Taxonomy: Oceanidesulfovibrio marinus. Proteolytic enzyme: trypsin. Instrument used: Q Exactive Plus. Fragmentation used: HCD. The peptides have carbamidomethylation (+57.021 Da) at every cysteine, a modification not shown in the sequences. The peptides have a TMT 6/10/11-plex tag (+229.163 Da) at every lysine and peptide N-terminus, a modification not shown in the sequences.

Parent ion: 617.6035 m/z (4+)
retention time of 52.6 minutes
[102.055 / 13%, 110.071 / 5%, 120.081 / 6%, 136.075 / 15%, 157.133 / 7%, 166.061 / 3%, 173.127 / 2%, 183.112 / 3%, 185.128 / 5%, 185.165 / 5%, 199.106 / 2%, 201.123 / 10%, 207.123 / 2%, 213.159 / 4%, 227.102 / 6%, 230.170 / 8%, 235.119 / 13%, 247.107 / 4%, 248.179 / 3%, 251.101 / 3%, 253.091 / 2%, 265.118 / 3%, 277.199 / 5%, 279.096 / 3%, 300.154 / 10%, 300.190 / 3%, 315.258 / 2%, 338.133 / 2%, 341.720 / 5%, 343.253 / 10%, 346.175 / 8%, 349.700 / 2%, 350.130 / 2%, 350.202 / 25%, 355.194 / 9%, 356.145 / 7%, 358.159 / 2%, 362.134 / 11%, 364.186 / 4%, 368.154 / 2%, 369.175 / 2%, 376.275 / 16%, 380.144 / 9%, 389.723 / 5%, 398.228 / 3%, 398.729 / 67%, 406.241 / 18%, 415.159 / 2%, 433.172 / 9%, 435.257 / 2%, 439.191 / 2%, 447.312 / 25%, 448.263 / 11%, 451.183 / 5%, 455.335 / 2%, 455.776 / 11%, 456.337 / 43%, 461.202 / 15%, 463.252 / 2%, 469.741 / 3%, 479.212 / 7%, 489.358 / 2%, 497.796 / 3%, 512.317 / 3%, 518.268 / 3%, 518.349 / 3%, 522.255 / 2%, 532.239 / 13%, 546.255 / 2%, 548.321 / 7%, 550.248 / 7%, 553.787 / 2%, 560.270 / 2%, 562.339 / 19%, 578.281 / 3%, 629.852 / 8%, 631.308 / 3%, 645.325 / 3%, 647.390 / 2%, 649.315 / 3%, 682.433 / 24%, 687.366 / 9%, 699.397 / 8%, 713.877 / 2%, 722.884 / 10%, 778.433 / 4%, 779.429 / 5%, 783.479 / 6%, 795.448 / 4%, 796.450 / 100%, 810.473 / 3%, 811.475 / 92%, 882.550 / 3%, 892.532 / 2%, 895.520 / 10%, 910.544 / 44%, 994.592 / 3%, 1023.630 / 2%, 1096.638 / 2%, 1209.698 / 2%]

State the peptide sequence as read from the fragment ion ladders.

For precursor m/z 617.6035 and charge 4+: neutral mass 2466.385 Da.

y ions: C-terminus first, starting mass water plus a proton (19.018):
y1 376.275: +357.257 = K(+229.16)
y2 447.312: +71.037 = A
y3 562.339: +115.027 = D
y4 699.397: +137.058 = H
y5 796.450: +97.053 = P
y6 895.520: +99.070 = V
y7 994.592: +99.072 = V
Mass difference, last y ion to MH+: 1472.80 = a stretch that the mass alone does not identify

b series, N-terminal end first, starting from the mass of a proton (1.007):
b1 343.253: +342.246 = L/I with the terminal +229.16
b2 456.337: +113.084 = L/I
b4 682.433: +226.096 = a gap that may be E + P (this step gives no order)
b5 811.475: +129.042 = E
b6 910.544: +99.069 = V
b7 1023.630: +113.086 = L/I
b(n) 1209.698: +186.068 = a gap that may be W, or A + D, or E + G (this step gives no order)

Joining the ladders at b 1209.698 and y 994.592: 264.11 = a gap that may be T + Y (this step gives no order)

Result: LL[226.096]EVL[186.068][264.11]VVPHDAK, incomplete where a mass is shown. Read L as L or I.

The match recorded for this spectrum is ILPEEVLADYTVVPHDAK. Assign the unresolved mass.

226.096 Da is PE, whose residues add up to 226.095.
186.068 Da is AD, whose residues add up to 186.064.
264.11 Da is YT, whose residues add up to 264.111.
The whole peptide comes to 2466.378 Da, against 2466.385 measured.

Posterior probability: 99%
Fragment annotation: y1 (376.275); y2 (447.312); y3 (562.339); y4 (699.397); y4^2+ (350.202); y5 (796.450); y5^2+ (398.729); y6 (895.520); y6^2+ (448.263); y7 (994.592); y7^2+ (497.796); y8^2+ (548.321); y9^2+ (629.852); y10^2+ (687.366); y11^2+ (722.884); y12^2+ (779.429); b1 (343.253); b2 (456.337); b4 (682.433); b5 (811.475); b6 (910.544); b7 (1023.630); b9 (1209.698); y5-18 (778.433); y5-18^2+ (389.723); y11-18^2+ (713.877); b6-18 (892.532); a1 (315.258); a5 (783.479); a6 (882.550); internal LA-28 (157.133); internal TV-28 (173.127); internal TV-18 (183.112); internal LA (185.128); internal VL-28 (185.165); internal PE-28 (199.106); internal TV (201.123); internal PH-28 (207.123); internal VL (213.159); internal PE (227.102); internal PH (235.119); internal YT-18 (247.107); internal DY-28 (251.101); internal HD (253.091); internal YT (265.118); internal DY (279.096); internal LAD (300.154); internal TVV (300.190); internal PEE-18 (338.133); internal YTV-18 (346.175); internal PEE (356.145); internal EEV (358.159); internal DYT-18 (362.134); internal YTV (364.186); internal DYT (380.144); internal ADYT (451.183); internal YTVV (463.252); internal DYTV (479.212); imm(E) (102.055); imm(H) (110.071); imm(Y) (136.075); tag ion (230.170)